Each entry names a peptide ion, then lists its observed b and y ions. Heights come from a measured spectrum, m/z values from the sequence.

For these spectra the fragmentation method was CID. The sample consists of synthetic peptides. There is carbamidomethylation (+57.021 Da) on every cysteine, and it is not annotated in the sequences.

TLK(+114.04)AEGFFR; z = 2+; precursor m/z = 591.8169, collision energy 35
484.751 : 100 <y7^2>
726.357 : 52 <y6>
457.277 : 34 <b3>
526.277 : 18 <y4>
655.320 : 18 <y5>
968.495 : 17 <y7>
322.187 : 7 <y2>
528.314 : 7 <b4>
541.293 : 7 <y8^2>
657.357 : 7 <b5>
469.256 : 5 <y3>
861.446 : 4 <b7>
1008.515 : 4 <b8>
215.139 : 3 <b2>
714.378 : 2 <b6>
175.119 : 1 <y1>
504.761 : 1 <b8^2>

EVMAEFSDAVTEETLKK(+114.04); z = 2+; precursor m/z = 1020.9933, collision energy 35
962.515 : 100 <y7>
1334.680 : 42 <y11>
1061.584 : 39 <y8>
1481.748 : 36 <y12>
906.938 : 30 <y15^2>
1132.621 : 29 <y9>
732.425 : 23 <y5>
861.468 : 22 <y6>
603.382 : 21 <y4>
1247.648 : 21 <y10>
389.251 : 20 <y2>
980.403 : 18 <b9>
1079.471 : 15 <b10>
841.418 : 14 <y14^2>
1610.791 : 12 <y13>
502.335 : 10 <y3>
909.366 : 8 <b8>
560.238 : 7 <b5>
707.307 : 6 <b6>
890.919 : 6 <b16^2>
1180.519 : 5 <b11>
1652.736 : 5 <b15>
1681.828 : 5 <y14>
956.472 : 4 <y16^2>
1438.604 : 4 <b13>
431.196 : 3 <b4>
741.378 : 3 <y12^2>
794.339 : 3 <b7>
805.899 : 3 <y13^2>
1309.562 : 3 <b12>
360.159 : 2 <b3>
1539.652 : 2 <b14>
1780.831 : 2 <b16>
566.814 : 1 <y9^2>

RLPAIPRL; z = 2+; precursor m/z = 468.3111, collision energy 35
402.764 : 100 <b7^2>
551.366 : 81 <b5>
666.430 : 66 <y6>
779.514 : 33 <y7>
333.719 : 16 <y6^2>
270.192 : 11 <b2>
438.282 : 11 <b4>
385.256 : 10 <y3>
569.377 : 5 <y5>
498.340 : 4 <y4>
390.261 : 3 <y7^2>
648.419 : 3 <b6>
804.520 : 2 <b7>
367.245 : 1 <b3>

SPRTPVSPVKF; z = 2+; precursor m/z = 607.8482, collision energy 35
921.515 : 100 <b9>
525.309 : 56 <b10^2>
725.394 : 39 <b7>
442.241 : 21 <b4>
638.362 : 21 <b6>
411.727 : 18 <b8^2>
294.181 : 17 <y2>
515.806 : 13 <y9^2>
577.334 : 13 <y5>
490.302 : 12 <y4>
461.261 : 9 <b9^2>
773.456 : 4 <y7>
564.332 : 3 <y10^2>
1049.610 : 3 <b10>
341.193 : 2 <b3>
874.503 : 2 <y8>

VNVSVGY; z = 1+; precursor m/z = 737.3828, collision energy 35
499.287 : 100 <b5>
556.309 : 59 <b6>
400.219 : 28 <b4>
524.271 : 22 <y5>
425.203 : 18 <y4>
638.314 : 16 <y6>
313.187 : 9 <b3>
239.103 : 7 <y2>
214.119 : 6 <b2>
338.171 : 2 <y3>

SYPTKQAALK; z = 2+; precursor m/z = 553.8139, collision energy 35
428.766 : 100 <y8^2>
856.525 : 18 <y8>
960.515 : 4 <b9>
251.103 : 3 <b2>
530.330 : 3 <y5>
658.425 : 3 <y6>
759.472 : 3 <y7>
402.271 : 1 <y4>
847.431 : 1 <b8>

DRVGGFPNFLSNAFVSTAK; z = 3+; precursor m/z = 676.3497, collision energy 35
924.479 : 100 <y9>
811.410 : 79 <b15^2>
652.366 : 78 <y6>
552.285 : 69 <b10^2>
495.743 : 61 <b9^2>
688.341 : 60 <b13^2>
406.230 : 52 <y4>
595.801 : 48 <b11^2>
632.315 : 45 <b6>
854.926 : 42 <b16^2>
837.446 : 40 <y8>
698.367 : 33 <y13^2>
761.875 : 31 <b14^2>
990.479 : 30 <b9>
505.298 : 26 <y5>
1037.563 : 24 <y10>
723.404 : 23 <y7>
843.411 : 20 <b8>
519.285 : 19 <y10^2>
319.198 : 18 <y3>
592.819 : 12 <y11^2>
422.209 : 9 <b8^2>
462.743 : 8 <y9^2>
905.450 : 7 <b17^2>
940.968 : 7 <b18^2>
1103.563 : 7 <b10>
365.188 : 4 <b7^2>
419.227 : 3 <y8^2>
1184.631 : 3 <y11>
218.150 : 2 <y2>
649.841 : 2 <y12^2>
878.457 : 2 <y17^2>
1190.595 : 2 <b11>
272.135 : 1 <b2>
371.204 : 1 <b3>
485.247 : 1 <b5>
771.901 : 1 <y14^2>